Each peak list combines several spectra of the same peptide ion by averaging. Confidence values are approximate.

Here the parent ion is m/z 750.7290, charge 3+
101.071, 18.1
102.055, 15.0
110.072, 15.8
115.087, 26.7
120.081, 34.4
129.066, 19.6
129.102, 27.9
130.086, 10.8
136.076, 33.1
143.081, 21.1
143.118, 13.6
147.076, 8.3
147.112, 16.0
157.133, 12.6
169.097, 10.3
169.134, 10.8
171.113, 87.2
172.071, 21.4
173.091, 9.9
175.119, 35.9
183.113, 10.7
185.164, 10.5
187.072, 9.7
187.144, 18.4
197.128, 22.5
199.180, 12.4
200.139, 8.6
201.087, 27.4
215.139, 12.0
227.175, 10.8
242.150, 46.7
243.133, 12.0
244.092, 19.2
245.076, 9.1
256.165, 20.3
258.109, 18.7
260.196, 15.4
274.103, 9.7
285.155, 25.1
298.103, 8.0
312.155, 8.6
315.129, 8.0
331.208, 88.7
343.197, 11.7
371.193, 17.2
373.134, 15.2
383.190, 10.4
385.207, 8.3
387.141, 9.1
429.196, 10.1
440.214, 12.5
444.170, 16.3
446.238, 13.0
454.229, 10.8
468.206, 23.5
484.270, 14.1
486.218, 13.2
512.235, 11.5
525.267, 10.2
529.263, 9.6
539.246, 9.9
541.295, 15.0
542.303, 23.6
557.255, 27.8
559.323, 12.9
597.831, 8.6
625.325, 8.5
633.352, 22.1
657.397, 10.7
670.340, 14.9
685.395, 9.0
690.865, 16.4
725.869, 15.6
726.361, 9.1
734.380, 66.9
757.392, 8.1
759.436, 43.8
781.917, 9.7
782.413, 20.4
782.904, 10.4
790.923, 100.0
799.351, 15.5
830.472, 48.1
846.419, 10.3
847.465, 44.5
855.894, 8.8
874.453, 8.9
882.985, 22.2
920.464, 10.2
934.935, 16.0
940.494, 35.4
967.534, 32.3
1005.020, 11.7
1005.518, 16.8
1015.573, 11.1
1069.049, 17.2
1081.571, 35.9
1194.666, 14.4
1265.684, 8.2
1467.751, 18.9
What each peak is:
- y1+, 175.119
- y3+, 331.208
- y4+, 446.238
- y5+, 559.323
- y7+, 759.436
- y8+, 830.472
- y9+, 967.534
- y9++, 484.270
- y10+, 1081.571
- y10++, 541.295
- y11+, 1194.666
- y11++, 597.831
- y12+, 1265.684
- y12++, 633.352
- y13++, 690.865
- y14+, 1467.751
- y14++, 734.380
- y15++, 790.923
- y16++, 847.465
- y17++, 882.985
- y18++, 940.494
- y19++, 1005.020
- y21++, 1069.049
- b2+, 171.113
- b3+, 242.150
- b4+, 371.193
- b5+, 486.218
- b6+, 557.255
- b7+, 670.340
- y14-NH3++, 725.869
- y15-H2O++, 781.917
- y15-NH3++, 782.413
- b5-H2O+, 468.206
- b6-H2O+, 539.246
- a2+, 143.118
- a4+, 343.197
- a6+, 529.263
- int(GA-CO), 101.071
- int(GA), 129.066
- int(AE-CO), 173.091
- int(DA), 187.072
- int(II-CO), 199.180
- int(AE), 201.087
- int(II), 227.175
- int(ED), 245.076
- int(GAE), 258.109
- int(SDA), 274.103
- int(GAED), 373.134
- int(IDGV), 385.207
- int(EDAI), 429.196
- E immonium, 102.055
- H immonium, 110.072
- y14-NH3++ isotope, 726.361
- y15-NH3++ isotope, 782.904
- y19++ isotope, 1005.518
Likeliest peptide: LGAEDAIISDALNHASIIDGVR 99%
Modified residues: none; Intensity explained: 66%; Source protein: 2-amino-3-ketobutyrate coenzyme A ligase (kbl, P0AB77); Residues: 123-144

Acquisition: Biological source: Escherichia coli. MS2 fragmentation method: HCD.